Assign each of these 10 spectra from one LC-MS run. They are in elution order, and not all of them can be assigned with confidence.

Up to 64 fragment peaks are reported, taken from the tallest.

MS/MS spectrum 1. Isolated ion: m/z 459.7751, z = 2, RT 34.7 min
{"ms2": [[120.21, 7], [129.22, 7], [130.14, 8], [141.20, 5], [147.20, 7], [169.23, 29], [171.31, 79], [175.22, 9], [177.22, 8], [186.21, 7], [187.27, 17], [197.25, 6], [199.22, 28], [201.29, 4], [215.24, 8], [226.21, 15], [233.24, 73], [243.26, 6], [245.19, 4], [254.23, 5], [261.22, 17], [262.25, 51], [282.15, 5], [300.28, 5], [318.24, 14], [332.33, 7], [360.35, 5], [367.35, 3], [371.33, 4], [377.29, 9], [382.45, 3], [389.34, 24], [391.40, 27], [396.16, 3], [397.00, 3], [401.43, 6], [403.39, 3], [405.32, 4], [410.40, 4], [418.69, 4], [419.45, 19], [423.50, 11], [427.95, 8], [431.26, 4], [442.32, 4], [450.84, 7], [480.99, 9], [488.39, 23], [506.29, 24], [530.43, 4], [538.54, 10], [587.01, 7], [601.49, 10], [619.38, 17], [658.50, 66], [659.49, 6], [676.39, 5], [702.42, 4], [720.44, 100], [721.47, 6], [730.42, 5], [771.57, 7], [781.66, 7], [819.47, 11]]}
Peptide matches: {"M[+15.9949]IGLVGK[+57.0215]K": 0.85}
Explained intensity: 34% | Cleavages seen: 7 of 7 | Order not shown by the fragments: none
Explained peaks: y1 at 147.20; y2 at 332.33; y3 at 389.34; y4 at 488.39; y5 at 601.49; y6 at 658.50; y7 at 771.57; b2 at 261.22; b3 at 318.24; b4 at 431.26; b5 at 530.43; y1-H2O at 129.22; y1-NH3 at 130.14; y3-H2O at 371.33; b2-H2O at 243.26; b3-H2O at 300.28; a1 at 120.21; a2 at 233.24; parent-H2O++ at 450.84; y6 iso1 at 659.49

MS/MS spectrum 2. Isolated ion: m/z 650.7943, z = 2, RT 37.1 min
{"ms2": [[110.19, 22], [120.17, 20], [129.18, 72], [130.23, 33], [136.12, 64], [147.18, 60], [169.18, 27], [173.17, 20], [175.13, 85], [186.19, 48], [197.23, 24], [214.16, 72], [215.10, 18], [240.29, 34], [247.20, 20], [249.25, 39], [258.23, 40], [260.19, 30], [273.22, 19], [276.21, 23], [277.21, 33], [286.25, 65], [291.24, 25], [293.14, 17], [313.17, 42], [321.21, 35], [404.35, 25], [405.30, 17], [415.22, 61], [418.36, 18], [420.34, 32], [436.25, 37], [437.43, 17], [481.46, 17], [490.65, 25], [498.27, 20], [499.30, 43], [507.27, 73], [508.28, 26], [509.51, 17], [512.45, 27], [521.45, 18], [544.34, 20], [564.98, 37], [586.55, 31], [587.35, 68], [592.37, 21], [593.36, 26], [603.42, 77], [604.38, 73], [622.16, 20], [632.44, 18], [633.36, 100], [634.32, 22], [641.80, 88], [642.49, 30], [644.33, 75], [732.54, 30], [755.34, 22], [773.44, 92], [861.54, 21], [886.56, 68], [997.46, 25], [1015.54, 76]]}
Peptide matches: {"N[+0.9840]GIEIEHAC[+57.0215]EK": 0.99}
Explained intensity: 40% | Cleavages seen: 10 of 10 | Order not shown by the fragments: none
Explained peaks: y1 at 147.18; y2 at 276.21; y3 at 436.25; y4 at 507.27; y5 at 644.33; y6 at 773.44; y7 at 886.56; y8 at 1015.54; y9++ at 564.98; y10++ at 593.36; b2 at 173.17; b3 at 286.25; b4 at 415.22; y1-H2O at 129.18; y6-H2O at 755.34; a3 at 258.23; y8-H2O or a9 at 997.46; parent-H2O++ at 641.80; immonium H at 110.19; y4 iso1 at 508.28

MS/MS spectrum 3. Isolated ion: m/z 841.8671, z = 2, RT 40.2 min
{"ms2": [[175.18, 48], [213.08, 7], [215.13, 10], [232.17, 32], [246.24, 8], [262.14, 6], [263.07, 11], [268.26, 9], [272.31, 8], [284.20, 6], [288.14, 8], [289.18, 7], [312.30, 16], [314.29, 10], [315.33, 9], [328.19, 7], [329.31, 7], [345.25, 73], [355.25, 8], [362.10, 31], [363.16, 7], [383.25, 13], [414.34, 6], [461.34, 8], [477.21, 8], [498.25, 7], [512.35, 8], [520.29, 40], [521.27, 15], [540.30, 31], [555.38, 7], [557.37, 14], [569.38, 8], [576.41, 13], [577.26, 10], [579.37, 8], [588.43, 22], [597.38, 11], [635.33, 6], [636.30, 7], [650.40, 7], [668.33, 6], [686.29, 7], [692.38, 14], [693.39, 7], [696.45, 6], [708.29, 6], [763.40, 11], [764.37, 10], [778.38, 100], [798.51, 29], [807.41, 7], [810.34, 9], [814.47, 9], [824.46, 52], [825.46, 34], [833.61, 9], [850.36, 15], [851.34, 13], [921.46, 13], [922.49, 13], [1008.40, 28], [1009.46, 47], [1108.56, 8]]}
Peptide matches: {"VDVM[+15.9949]DVSASAGN[+0.9840]GNSSR": 0.90}
Explained intensity: 23% | Cleavages seen: 12 of 16 | Order not shown by the fragments: V1-D2, M4-D5, G13-S15
Explained peaks: y1 at 175.18; y2 at 262.14; y5 at 520.29; y6 at 635.33; y7 at 692.38; y8 at 763.40; y9 at 850.36; y10 at 921.46; y11 at 1008.40; b2 at 215.13; b3 at 314.29; b5 at 576.41; y5 iso1 at 521.27; y7 iso1 at 693.39

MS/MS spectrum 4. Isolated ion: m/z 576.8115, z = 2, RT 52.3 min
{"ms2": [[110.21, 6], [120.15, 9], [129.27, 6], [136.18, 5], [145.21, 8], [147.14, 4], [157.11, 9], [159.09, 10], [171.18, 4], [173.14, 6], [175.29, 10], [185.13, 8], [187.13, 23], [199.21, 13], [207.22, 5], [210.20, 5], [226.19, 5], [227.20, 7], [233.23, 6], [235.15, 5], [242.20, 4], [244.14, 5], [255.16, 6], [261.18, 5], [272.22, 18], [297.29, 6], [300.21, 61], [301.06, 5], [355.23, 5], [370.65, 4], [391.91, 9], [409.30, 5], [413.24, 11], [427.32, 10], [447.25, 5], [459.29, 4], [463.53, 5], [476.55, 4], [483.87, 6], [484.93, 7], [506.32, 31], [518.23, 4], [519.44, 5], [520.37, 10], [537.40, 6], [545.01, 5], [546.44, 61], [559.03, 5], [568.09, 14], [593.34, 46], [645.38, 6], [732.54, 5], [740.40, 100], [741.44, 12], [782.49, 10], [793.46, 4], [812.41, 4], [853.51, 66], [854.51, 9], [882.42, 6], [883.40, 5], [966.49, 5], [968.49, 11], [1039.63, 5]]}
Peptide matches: {"N[+0.9840]AIIFSPHPR": 0.98}
Explained intensity: 61% | Cleavages seen: 8 of 9 | Order not shown by the fragments: H8-P9
Explained peaks: y1 at 175.29; y3 at 409.30; y4 at 506.32; y5 at 593.34; y5++ at 297.29; y6 at 740.40; y7 at 853.51; y7++ at 427.32; y8++ at 483.87; y9++ at 519.44; b2 at 187.13; b3 at 300.21; b4 at 413.24; y1-H2O at 157.11; y2-NH3 at 255.16; a2 at 159.09; y2 or a3 at 272.22; parent-H2O++ at 568.09; immonium H at 110.21; immonium F at 120.15; y6 iso1 at 741.44; y7 iso1 at 854.51

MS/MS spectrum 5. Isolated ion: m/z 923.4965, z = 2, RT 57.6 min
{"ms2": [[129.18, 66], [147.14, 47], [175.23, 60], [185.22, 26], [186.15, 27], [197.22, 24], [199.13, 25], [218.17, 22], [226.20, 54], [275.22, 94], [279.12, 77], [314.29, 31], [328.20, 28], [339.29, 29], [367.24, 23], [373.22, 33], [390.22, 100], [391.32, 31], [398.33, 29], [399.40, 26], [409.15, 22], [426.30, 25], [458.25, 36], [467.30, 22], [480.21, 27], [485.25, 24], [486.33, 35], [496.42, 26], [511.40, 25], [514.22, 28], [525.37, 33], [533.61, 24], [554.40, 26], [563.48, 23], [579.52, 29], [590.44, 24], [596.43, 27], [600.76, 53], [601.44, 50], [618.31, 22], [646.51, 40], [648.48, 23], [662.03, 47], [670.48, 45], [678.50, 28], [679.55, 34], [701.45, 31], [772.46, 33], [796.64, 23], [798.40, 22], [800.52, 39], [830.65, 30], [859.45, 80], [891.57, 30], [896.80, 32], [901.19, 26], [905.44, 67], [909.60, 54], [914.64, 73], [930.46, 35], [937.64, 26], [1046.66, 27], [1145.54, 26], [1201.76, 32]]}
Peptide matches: {"KPTNLFVHGYVTVN[+0.9840]GAK": 0.99}
Explained intensity: 39% | Cleavages seen: 13 of 16 | Order not shown by the fragments: T3-L5, G9-Y10
Explained peaks: y1 at 147.14; y2 at 218.17; y3 at 275.22; y4 at 390.22; y6 at 590.44; y9 at 909.60; y10 at 1046.66; y11 at 1145.54; y16++ at 859.45; b2 at 226.20; b5 at 554.40; b6 at 701.45; b7 at 800.52; b8 at 937.64; b10++ at 579.52; b12++ at 679.55; y1-H2O at 129.18; a7 at 772.46; parent-H2O++ at 914.64; y4 iso1 at 391.32

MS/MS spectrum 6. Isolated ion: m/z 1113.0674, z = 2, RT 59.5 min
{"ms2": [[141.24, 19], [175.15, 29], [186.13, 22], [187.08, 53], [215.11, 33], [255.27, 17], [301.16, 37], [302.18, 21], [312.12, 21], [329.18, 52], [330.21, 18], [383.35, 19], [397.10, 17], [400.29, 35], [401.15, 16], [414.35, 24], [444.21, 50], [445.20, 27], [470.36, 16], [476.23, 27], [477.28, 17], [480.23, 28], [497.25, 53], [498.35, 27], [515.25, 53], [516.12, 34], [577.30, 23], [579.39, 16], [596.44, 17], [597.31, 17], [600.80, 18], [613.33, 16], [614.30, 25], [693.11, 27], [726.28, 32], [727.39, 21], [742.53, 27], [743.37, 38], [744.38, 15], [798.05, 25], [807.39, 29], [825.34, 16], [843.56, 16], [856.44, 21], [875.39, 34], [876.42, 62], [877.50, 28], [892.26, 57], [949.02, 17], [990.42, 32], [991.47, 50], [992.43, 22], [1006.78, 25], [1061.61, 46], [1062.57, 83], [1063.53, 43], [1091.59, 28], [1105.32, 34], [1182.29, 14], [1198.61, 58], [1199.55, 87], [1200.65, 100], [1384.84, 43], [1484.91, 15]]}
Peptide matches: {"TLNDAVEVK[+57.0215]HADNALTFGPR": 0.70}
Explained peaks: y1 at 175.15; y4 at 476.23; y5 at 577.30; y8 at 875.39; y9 at 990.42; y10 at 1061.61; y11 at 1198.61; y15++ at 856.44; y19++ at 1062.57; b2 at 215.11; b4 at 444.21; b5 at 515.25; b6 at 614.30; b7 at 743.37; b3-NH3 at 312.12; b5-H2O at 497.25; b6-H2O at 596.44; b7-NH3 at 726.28; b8-NH3 at 825.34; a2 at 187.08; a3 at 301.16; y3 or b3 at 329.18; y17++ or b17++ at 949.02

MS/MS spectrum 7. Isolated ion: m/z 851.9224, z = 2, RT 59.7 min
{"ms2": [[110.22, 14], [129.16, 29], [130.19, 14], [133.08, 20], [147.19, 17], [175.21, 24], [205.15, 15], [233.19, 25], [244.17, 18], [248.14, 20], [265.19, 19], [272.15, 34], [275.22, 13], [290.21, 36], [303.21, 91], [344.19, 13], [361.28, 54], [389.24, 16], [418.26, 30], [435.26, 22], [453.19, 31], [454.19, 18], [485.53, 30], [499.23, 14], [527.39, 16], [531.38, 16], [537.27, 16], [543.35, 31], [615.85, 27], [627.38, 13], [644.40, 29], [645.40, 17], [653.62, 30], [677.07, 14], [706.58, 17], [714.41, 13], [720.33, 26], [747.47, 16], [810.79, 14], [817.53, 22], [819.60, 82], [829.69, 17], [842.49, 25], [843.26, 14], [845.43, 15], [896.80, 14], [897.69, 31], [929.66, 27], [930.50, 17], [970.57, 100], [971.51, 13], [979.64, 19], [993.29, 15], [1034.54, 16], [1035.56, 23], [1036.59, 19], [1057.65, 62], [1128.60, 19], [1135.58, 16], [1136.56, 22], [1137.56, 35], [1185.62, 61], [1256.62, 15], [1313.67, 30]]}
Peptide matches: {"MTGVGAGASPNDLLDQR at M+1": 0.90}
Explained intensity: 45% | Cleavages seen: 13 of 16 | Order not shown by the fragments: M1-T2, P10-D12
Explained peaks: y1 at 175.21; y2 at 303.21; y3 at 418.26; y4 at 531.38; y5 at 644.40; y8 at 970.57; y9 at 1057.65; y10 at 1128.60; y11 at 1185.62; y12 at 1256.62; y13 at 1313.67; b2 at 233.19; b3 at 290.21; b4 at 389.24; b3-H2O at 272.15; b6-H2O at 499.23; b9-H2O at 714.41; a2 at 205.15; a4 at 361.28; b8-H2O or y5-NH3 at 627.38; parent-H2O++ at 842.49; y8 iso1 at 971.51

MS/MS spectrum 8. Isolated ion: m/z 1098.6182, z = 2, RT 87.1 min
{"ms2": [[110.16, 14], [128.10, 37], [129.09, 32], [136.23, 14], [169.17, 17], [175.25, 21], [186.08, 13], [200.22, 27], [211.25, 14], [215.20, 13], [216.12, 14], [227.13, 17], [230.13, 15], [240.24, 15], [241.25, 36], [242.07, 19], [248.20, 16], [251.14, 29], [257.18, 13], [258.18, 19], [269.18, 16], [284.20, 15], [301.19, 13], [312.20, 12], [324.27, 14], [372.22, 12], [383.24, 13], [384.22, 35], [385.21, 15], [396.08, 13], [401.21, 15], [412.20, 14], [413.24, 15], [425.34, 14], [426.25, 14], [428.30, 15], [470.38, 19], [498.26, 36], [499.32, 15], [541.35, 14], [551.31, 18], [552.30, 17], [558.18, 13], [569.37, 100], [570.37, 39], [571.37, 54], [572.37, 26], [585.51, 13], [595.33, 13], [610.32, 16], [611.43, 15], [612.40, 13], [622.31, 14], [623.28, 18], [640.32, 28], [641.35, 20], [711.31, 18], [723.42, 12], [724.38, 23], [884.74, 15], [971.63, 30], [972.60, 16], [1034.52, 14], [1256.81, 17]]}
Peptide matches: {"[+43.0058]-LLDNAAADLTAISGQKPLITK": 0.35}
Explained peaks: y2 at 248.20; y5 at 571.37; y9 at 971.63; y12 at 1256.81; b3 at 385.21; b4 at 499.32; b6 at 641.35; y11-H2O++ at 569.37; b6-H2O at 623.28; y5 iso1 at 572.37; y9 iso1 at 972.60

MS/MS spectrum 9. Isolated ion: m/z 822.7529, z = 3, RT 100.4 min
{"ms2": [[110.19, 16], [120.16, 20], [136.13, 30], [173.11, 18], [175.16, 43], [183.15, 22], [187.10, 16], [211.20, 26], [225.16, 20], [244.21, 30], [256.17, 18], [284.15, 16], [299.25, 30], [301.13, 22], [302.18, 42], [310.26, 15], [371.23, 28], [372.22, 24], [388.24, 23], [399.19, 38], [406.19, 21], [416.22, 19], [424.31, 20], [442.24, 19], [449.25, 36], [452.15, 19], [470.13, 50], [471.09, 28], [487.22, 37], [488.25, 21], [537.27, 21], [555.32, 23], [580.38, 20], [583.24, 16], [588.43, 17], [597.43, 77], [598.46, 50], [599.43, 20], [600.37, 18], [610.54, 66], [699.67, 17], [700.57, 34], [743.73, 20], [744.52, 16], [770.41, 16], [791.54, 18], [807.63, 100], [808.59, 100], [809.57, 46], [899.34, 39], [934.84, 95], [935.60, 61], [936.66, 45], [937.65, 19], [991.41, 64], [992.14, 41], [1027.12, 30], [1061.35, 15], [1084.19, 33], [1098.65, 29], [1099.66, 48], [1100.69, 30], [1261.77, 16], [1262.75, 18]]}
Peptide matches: {"N[+0.9840]GENALAFYSHYYQPLPLVLR": 0.95}
Explained intensity: 29% | Cleavages seen: 10 of 20 | Order not shown by the fragments: N1-G2, L6-Y9, S10-H11, Y13-Q14, P15-L16, P17-L20
Explained peaks: y1 at 175.16; y5 at 597.43; y5++ at 299.25; y7 at 807.63; y9 at 1098.65; y10 at 1261.77; y12++ at 743.73; b2 at 173.11; b3 at 302.18; b4 at 416.22; b5 at 487.22; y5-NH3 at 580.38; b3-H2O at 284.15; b4-NH3 at 399.19; b6-NH3 at 583.24; immonium H at 110.19; immonium F at 120.16; immonium Y at 136.13

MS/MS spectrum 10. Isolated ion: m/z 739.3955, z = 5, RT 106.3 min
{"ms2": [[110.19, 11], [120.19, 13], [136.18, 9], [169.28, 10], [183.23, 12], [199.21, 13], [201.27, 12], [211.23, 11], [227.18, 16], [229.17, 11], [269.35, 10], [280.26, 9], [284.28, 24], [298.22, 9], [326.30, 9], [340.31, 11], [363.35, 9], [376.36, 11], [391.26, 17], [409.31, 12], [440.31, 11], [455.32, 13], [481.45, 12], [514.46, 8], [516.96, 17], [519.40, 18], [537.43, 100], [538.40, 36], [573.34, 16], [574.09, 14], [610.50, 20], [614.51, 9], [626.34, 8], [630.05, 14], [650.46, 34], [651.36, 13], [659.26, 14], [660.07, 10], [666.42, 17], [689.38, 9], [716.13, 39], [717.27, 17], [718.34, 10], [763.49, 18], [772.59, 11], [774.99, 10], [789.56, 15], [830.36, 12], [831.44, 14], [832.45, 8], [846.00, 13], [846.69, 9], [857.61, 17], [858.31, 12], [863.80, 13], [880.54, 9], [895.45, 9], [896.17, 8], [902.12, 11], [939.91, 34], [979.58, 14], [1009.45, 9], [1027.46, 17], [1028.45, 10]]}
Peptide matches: {"IPEVQAALHDAIGDIM[+15.9949]VPVHTGYGSIDLIIPGVHK at M+1": 0.90}
Explained intensity: 46% | Cleavages seen: 13 of 34 | Order not shown by the fragments: I1-P2, V4-A11, G13-D14, V17-D27, G32-V33, H34-K35
Explained peaks: y2 at 284.28; y4 at 440.31; y5 at 537.43; y5++ at 269.35; y6 at 650.46; y7 at 763.49; b2 at 211.23; b3 at 340.31; b11++ at 573.34; b12++ at 630.05; b14++ at 716.13; b15++ at 772.59; b16++ at 846.00; b27+++ at 939.91; y5-H2O at 519.40; a2 at 183.23; immonium H at 110.19; immonium Y at 136.18; y5 iso1 at 538.40; y6 iso1 at 651.36

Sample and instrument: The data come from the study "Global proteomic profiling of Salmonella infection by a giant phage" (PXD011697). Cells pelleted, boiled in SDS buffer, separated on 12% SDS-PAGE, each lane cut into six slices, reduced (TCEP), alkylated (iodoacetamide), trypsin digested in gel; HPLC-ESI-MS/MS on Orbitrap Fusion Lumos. Conditions of this sample: organism: Salmonella enterica serovar Typhimurium; material: cells; medium: M9CA medium with glucose. For digestion, trypsin was used. The mass spectrometer was Orbitrap Fusion Lumos. Fragments were measured at unit resolution, so match them within 0.5 m/z.